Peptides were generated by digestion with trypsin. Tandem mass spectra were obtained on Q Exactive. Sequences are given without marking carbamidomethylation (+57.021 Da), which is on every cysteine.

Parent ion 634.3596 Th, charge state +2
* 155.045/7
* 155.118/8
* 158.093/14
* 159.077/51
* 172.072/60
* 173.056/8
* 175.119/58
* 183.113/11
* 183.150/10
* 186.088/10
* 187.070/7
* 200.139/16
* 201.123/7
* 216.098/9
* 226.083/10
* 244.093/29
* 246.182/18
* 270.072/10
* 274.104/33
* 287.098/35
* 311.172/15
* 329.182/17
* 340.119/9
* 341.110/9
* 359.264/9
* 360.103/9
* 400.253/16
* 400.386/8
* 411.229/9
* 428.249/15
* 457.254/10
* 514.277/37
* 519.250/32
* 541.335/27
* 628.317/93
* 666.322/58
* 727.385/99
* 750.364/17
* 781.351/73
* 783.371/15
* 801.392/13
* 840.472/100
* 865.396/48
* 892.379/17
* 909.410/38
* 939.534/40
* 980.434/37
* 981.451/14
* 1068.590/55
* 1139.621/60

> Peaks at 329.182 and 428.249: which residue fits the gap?
The spacing of 99.067 matches valine (V), whose residue mass is 99.068.

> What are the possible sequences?
KAEVLVNGPGAGR, probability 0.99

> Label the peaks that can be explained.
175.119: y1 | 457.254: y5 | 514.277: y6 | 628.317: y7 | 727.385: y8 | 840.472: y9 | 939.534: y10 | 1068.590: y11 | 1139.621: y12 | 200.139: b2 | 329.182: b3 | 428.249: b4 | 541.335: b5 | 158.093: y1-NH3 | 183.113: b2-NH3 | 311.172: b3-H2O | 411.229: b4-NH3 | 400.253: a4 | 172.072: internal NG | 186.088: internal GAG

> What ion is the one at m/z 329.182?
Ion: b3. m/z: 329.182. Corresponds to the first 3 residues (KAE), charge 1+.

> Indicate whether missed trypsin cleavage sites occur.
The sequence shows 1: after K1.